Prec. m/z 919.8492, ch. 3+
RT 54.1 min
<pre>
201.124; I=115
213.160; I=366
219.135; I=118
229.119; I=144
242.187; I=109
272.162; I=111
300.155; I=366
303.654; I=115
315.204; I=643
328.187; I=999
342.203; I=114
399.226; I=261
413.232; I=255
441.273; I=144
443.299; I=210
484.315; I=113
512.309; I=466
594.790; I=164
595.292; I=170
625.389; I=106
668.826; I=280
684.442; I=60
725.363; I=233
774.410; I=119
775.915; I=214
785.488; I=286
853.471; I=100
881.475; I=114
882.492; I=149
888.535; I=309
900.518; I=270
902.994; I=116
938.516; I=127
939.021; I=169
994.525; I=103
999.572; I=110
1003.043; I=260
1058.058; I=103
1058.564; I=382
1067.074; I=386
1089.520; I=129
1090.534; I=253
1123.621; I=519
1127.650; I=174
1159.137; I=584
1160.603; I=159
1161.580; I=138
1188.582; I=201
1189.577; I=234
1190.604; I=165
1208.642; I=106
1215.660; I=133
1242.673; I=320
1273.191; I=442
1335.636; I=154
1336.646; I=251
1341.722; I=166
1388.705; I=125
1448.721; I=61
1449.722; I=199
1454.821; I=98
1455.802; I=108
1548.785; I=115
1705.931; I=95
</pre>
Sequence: VLDLAIQEAVNHLVDQVDAGTLKPAK - very strong
Modified residues: none
Formula: C122H205N33O39
Precursor mass error: +6.7 ppm
Bond coverage: 18 of 25
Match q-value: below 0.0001
Residues whose order the peaks leave open: V1-L2, N11-H12, A19-L22, P24-K26
Fragment annotation: 201.12 (y2-NH3), 213.16 (b2), 229.12 (int. LD), 242.19 (int. LK), 272.16 (int. GTL), 300.16 (int. DLA), 315.20 (y3), 328.19 (b3), 342.20 (int. LDL), 441.27 (b4), 443.30 (y4), 484.32 (a5), 512.31 (b5), 625.39 (b6), 785.49 (y8), 853.47 (y16 2+), 882.49 (b8), 900.52 (y9), 902.99 (y17 2+), 938.52 (y18 2+), 939.02 (y18 2+ M+1), 994.53 (y19-NH3 2+), 999.57 (y10), 1003.04 (y19 2+), 1058.06 (y20-H2O 2+), 1058.56 (y20-NH3 2+), 1067.07 (y20 2+), 1123.62 (y21 2+), 1127.65 (y11), 1159.14 (y22 2+), 1215.66 (y23 2+), 1242.67 (y12), 1273.19 (y24 2+), 1341.72 (y13), 1454.82 (y14), 1705.93 (y16)

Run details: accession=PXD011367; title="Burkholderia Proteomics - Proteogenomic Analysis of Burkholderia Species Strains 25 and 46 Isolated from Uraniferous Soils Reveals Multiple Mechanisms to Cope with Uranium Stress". Source organism: Burkholderia sp. H5.7(2011). Conditions of this sample: strain: SRS-46; genome: SAMN08567954; material: cells; treatment: untreated (no uranium); dose: 0 µM uranium; time: 1 day; medium: 4 M medium with 0.04% yeast extract. Proteolysis was carried out with trypsin. Source instrument: Q Exactive.